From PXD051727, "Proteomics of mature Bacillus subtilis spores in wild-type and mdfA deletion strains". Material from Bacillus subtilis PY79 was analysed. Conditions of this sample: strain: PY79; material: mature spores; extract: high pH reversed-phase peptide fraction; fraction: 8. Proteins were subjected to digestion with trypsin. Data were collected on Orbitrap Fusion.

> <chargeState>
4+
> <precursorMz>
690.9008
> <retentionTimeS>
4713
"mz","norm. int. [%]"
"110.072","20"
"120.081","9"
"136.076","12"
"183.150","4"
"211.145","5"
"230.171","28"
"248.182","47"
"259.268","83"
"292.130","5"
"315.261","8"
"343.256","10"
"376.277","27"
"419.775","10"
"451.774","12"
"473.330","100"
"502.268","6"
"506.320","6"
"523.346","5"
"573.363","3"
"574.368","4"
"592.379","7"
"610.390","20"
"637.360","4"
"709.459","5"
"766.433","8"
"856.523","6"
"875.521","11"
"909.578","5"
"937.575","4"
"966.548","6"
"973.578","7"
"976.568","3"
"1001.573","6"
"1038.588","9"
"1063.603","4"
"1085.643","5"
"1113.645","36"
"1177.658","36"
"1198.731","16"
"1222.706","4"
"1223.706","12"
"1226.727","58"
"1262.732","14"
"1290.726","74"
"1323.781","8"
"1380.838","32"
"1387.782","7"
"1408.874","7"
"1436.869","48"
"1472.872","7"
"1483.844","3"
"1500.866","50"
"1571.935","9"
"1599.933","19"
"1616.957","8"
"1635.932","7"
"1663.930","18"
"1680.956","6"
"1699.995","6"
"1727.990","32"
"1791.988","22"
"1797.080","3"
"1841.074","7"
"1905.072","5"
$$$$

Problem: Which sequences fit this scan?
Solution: [TMT6plex]-M[Oxidation]K[TMT6plex]NQSNLPLYQLFVHPK[TMT6plex] 99%

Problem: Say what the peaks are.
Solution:
110.072: imm H
120.081: imm F
136.076: imm Y
183.150: LP-CO internal
211.145: LP internal
230.171: intact tag
292.130: YQ internal
376.277: y1
473.330: y2
502.268: PLYQ internal
592.379: y3-H2O
610.390: y3
637.360: b7-NH3++
709.459: y4
856.523: y5
976.568: b4
1063.603: b5
1113.645: b6-CH4SO
1226.727: b7-CH4SO
1262.732: a7
1290.726: b7
1323.781: b8-CH4SO
1387.782: b8
1436.869: b9-CH4SO
1472.872: a9
1483.844: b9-NH3
1500.866: b9
1599.933: b10-CH4SO
1635.932: a10
1663.930: b10
1727.990: b11-CH4SO
1791.988: b11
1841.074: b12-CH4SO
1905.072: b12

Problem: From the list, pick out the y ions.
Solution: y1, y2, y3, y4 and y5.

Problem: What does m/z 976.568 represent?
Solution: m/z 976.568 is labelled b4, which refers to the first 4 residues (MKNQ), charge 1+.

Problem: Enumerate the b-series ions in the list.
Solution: b4, b5, b7, b8, b9, b10, b11 and b12.

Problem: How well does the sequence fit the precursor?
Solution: Compared with the calculated m/z (690.9014), the error amounts to -0.9 ppm.